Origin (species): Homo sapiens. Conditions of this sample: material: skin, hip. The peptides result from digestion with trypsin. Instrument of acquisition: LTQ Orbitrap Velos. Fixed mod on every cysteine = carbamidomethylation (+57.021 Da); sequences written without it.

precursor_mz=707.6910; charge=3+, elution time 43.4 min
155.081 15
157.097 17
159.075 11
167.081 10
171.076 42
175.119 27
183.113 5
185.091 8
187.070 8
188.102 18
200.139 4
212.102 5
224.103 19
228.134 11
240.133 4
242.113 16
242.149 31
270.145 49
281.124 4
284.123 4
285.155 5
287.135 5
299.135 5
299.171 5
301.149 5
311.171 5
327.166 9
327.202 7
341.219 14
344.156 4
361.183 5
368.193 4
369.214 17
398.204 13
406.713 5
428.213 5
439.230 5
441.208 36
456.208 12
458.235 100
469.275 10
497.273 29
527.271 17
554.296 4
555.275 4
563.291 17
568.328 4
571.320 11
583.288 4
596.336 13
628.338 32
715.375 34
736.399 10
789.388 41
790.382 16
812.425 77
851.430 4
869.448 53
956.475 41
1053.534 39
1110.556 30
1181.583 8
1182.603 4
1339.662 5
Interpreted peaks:
175.12 y1
361.18 y3
458.24 y4
571.32 y5
628.34 y6
715.38 y7
812.43 y8
406.71 y8++
869.45 y9
956.48 y10
1053.53 y11
527.27 y11++
1110.56 y12
1181.58 y13
1339.66 y15
187.07 b2
456.21 b5
555.28 b6
287.14 y2-NH3
344.16 y3-NH3
441.21 y4-NH3
554.30 y5-NH3
398.20 y8-NH3++
851.43 y9-H2O
159.08 a2
428.21 a5
155.08 internal-GP
157.10 internal-GV
167.08 internal-PS-H2O
171.08 internal-P[Oxidation]G
185.09 internal-PS
224.10 internal-GPS-H2O
228.13 internal-VGA
242.11 internal-GPS
270.15 internal-P[Oxidation]GV
284.12 internal-PGE
285.16 internal-GAVG
299.14 internal-GPSG
327.17 internal-TAGP
327.20 internal-VVGA
369.21 internal-P[Oxidation]GVV
497.27 internal-P[Oxidation]GVVGA
Best match: GEP[Oxidation]GVVGAVGTAGPSGPSGLPGER
Confidence: 65%
Close rivals: nothing close